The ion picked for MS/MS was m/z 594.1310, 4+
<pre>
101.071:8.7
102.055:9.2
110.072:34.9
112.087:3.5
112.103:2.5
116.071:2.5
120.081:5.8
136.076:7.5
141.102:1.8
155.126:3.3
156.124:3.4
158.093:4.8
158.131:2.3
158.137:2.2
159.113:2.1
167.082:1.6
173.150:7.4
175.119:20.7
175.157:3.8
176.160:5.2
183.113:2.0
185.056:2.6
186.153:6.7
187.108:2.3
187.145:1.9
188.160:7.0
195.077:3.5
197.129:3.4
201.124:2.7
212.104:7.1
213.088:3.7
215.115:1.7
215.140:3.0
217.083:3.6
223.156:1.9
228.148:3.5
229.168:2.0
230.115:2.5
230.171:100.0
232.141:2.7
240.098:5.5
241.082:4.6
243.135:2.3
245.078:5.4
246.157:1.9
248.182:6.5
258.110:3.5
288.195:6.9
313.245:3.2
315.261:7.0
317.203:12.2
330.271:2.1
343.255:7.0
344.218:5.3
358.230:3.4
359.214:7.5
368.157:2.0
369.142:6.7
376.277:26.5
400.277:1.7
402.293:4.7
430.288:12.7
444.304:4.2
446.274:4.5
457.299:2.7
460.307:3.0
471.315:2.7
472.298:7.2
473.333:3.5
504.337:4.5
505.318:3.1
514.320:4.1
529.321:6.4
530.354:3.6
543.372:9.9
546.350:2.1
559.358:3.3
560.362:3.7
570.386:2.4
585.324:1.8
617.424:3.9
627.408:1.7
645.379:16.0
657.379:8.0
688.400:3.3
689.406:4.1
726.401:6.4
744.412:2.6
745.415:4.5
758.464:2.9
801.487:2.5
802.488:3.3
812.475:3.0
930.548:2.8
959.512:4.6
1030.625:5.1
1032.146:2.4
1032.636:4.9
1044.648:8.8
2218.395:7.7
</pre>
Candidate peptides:
* (tmt)-ITAK(tmt)GDINQK(tmt)LQK(tmt): fairly confident
Modified residues: a TMT 6/10/11-plex tag on the N-terminus, a TMT 6/10/11-plex tag on K4, a TMT 6/10/11-plex tag on K10 and a TMT 6/10/11-plex tag on K13
Formula: C95[13C]16H193N23[15N]4O28
Mass error: +0.9 ppm
Bond coverage: 6 of 12
Source protein: Activating transcription factor 7-interacting protein 1 (ATF7IP, Q6VMQ6)
Location: 585-597
Peak assignments: y1 (376.28), y2 (504.34), y3 (617.42), b1 (343.26), b2 (444.30), b6 (1044.65), b6-NH3++ (514.32), a1 (315.26), imm(Q) (101.07), intact tag (230.17)

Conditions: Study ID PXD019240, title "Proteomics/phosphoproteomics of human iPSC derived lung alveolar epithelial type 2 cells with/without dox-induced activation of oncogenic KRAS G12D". This sample is of Homo sapiens origin. Conditions of this sample: strain: iPSC line with NKX2-1 GFP and SFTPC tdTomato reporters; material: iPSC-derived alveolar epithelial type 2 cells; genotype: doxycycline-inducible KRAS G12D in AAVS1; extract: whole proteome; tmt mix: doxycycline vs vehicle. Peptides were generated by digestion with trypsin. For these measurements the instrument was Q Exactive HF-X. These are deconvoluted peaks, so an ion of higher charge, the precursor included, can appear at its 1+ m/z.